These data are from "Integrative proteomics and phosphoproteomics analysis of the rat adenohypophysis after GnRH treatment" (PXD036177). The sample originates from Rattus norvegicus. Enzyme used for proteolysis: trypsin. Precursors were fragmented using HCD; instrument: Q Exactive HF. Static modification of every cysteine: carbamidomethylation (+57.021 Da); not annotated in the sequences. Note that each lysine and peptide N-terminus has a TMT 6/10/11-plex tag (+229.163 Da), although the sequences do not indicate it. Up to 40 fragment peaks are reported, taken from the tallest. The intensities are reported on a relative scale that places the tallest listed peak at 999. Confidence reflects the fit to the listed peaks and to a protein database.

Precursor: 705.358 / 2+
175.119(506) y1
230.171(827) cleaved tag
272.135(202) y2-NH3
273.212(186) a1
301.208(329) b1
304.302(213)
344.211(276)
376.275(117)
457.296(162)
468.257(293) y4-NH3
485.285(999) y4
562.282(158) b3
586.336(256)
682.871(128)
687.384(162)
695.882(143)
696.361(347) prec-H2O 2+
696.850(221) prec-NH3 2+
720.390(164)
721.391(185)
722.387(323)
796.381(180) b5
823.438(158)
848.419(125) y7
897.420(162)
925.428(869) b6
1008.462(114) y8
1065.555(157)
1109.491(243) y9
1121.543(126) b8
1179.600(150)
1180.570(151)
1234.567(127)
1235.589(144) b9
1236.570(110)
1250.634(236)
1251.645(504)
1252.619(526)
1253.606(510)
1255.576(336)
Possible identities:
  ATCFSEPVNR	0.99
Matched intensity: 53%; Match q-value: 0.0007; Residues the ladder does not order: F4-S5, P7-V8